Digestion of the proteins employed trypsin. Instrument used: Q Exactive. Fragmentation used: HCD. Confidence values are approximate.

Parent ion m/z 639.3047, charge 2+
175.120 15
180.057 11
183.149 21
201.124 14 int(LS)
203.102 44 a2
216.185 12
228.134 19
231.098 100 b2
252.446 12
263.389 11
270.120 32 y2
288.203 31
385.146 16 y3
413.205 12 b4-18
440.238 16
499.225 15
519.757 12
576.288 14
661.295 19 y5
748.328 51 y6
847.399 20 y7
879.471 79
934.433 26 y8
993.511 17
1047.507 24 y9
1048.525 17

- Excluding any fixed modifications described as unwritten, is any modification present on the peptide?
  No modifications to list.

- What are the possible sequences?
  TELSVSYIDHN
Est. probability: 99%

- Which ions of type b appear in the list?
  b2.

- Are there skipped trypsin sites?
  No missed cleavages.

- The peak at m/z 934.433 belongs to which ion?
  The signal at m/z 934.433 corresponds to y8, namely the last 8 residues (SVSYIDHN), charge 1+.